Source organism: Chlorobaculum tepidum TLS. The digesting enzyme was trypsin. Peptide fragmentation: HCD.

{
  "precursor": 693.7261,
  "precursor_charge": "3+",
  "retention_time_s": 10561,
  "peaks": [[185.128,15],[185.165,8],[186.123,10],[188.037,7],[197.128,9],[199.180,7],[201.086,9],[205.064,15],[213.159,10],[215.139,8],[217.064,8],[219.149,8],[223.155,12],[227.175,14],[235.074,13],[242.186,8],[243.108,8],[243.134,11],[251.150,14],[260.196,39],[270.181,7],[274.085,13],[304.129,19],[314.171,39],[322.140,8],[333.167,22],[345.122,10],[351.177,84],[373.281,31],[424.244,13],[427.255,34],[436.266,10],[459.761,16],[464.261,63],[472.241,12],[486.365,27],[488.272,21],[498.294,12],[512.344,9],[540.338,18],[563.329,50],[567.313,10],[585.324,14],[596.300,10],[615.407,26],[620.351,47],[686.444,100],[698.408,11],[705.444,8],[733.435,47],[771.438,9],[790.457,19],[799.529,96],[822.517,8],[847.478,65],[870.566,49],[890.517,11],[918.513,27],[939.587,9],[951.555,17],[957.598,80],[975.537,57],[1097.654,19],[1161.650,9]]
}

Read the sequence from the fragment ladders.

Since the precursor at m/z 693.7261 has charge 3+, its neutral mass is 2078.156 Da.

We read the y series from the C-terminus, starting from water plus a proton (19.018):
y2 260.196: +241.178 = a gap consistent with K + L/I
y3 373.281: +113.085 = L/I
y4 486.365: +113.084 = L/I
y5 615.407: +129.042 = E
y6 686.444: +71.037 = A
y7 799.529: +113.085 = L/I
y8 870.566: +71.037 = A
y9 957.598: +87.032 = S
y11 1161.650: +204.052 = a gap consistent with C + T, or G + M(+15.99)
Last y ion to whole peptide (MH+): 917.51 = a stretch that the mass alone does not identify

b ions: N-terminus first, starting mass one proton (1.007):
b? 351.177: +350.170 = a stretch that the mass alone does not identify
b? 464.261: +113.084 = L/I
b? 563.329: +99.068 = V
b? 620.351: +57.022 = G
b? 733.435: +113.084 = L/I
b? 790.457: +57.022 = G
b? 847.478: +57.021 = G
b? 918.513: +71.035 = A
b? 975.537: +57.024 = G

Joining the ladders at b 975.537 and y 957.598: 147.04 = M(+15.99)

Reading, N- to C-terminus: <gap 350.170>LVGLGGAGM[Oxidation]SALAELL<gap 241.178> (unresolved stretches are given as masses). I and L are not distinguished.

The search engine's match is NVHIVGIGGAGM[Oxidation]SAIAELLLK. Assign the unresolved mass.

350.170 Da is NVH, whose residues add up to 350.170.
241.178 Da is LK, whose residues add up to 241.179.
The peptide's calculated mass is 2078.156 Da.

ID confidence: secure, 99%
Peaks accounted for:
185.128 int(AI)
185.165 int(IV-CO)
186.123 a2
199.180 int(LL-CO)
201.086 int(AE)
205.064 int(GM[Oxidation])
213.159 int(IV)
215.139 int(EL-CO)
217.064 int(M[Oxidation]S-H2O)
223.155 int(HI-CO)
227.175 int(LL)
235.074 int(M[Oxidation]S)
242.186 y2-H2O
243.108 int(GGAG)
243.134 int(EL)
251.150 int(HI)
260.196 y2
270.181 int(IVG)
314.171 int(IAE)
333.167 b3-H2O
351.177 b3
373.281 y3
424.244 b9^2+
427.255 int(IAEL)
436.266 a4
459.761 b10^2+
464.261 b4
486.365 y4
488.272 b11^2+
563.329 b5
596.300 b13-H2O^2+
615.407 y5
620.351 b6
686.444 y6
705.444 a7
733.435 b7
790.457 b8
799.529 y7
847.478 b9
870.566 y8
890.517 a10
918.513 b10
939.587 y9-H2O
957.598 y9
975.537 b11
1097.654 y11-CH4SO
1161.650 y11